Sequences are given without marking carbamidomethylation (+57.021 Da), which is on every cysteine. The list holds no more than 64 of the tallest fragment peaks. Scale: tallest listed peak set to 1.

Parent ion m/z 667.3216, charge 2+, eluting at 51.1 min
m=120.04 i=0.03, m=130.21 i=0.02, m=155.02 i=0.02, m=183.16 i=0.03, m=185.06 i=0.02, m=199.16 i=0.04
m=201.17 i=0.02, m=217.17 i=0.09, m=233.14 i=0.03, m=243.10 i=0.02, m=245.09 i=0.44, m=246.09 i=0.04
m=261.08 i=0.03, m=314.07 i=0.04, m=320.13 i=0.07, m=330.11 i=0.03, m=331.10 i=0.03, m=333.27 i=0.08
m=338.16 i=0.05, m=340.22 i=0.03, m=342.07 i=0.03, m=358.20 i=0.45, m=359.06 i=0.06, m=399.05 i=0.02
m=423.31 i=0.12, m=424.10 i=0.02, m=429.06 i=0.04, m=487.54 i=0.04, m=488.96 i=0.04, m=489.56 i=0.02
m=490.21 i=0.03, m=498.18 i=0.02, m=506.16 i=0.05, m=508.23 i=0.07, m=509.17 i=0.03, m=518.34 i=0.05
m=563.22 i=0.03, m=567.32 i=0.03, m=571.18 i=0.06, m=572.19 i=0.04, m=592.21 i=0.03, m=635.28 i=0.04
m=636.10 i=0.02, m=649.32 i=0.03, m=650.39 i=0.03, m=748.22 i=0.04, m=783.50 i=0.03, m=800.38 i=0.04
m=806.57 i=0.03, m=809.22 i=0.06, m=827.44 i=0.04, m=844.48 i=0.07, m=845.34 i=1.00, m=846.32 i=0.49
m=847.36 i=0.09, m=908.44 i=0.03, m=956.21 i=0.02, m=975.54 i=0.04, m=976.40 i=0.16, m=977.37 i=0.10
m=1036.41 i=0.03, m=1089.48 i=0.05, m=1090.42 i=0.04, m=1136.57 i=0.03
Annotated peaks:
- 185.06: y(1)
- 506.16: y(4)
- 635.28: y(5)
- 748.22: y(6)
- 845.34: y(7)
- 423.31: y(7)^2
- 976.40: y(8)
- 1089.48: y(9)
- 245.09: b(2)
- 358.20: b(3)
- 331.10: y(2)-NH3
- 827.44: y(7)-H2O
- 340.22: b(3)-H2O
- 217.17: a(2)
- 359.06: b(3) M+1
- 846.32: y(7) M+1
- 977.37: y(8) M+1
- 1090.42: y(9) M+1
Shortlist:
1. DELMPLESAYR(+10) (99%)
Modifications: a heavy SILAC label on R11; Molecular formula: C51[13C]6H90N10[15N]4O20S; Share of listed intensity explained: 65%; Bonds covered: 7 of 10; Neutral mass: 1332.629 Da

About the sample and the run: This sample is of Sus scrofa domesticus origin. Explants homogenized in Tris with inhibitors, reduced with DTT, alkylated with iodoacetamide, GuHCl resuspension, trypsin digestion, C18 SPE; nanoLC on 50 cm EASY-Spray C18, 60 min gradient, Orbitrap Fusion Lumos DDA with CID ion-trap MS2. Sample conditions: material: articular cartilage explant; medium: SILAC DMEM with 10% dialyzed FBS, heavy arginine and lysine. The sample was digested using trypsin. Fragment spectra were generated by HCD and measured on Orbitrap Fusion Lumos. Fragment m/z values are accurate only to about 0.5.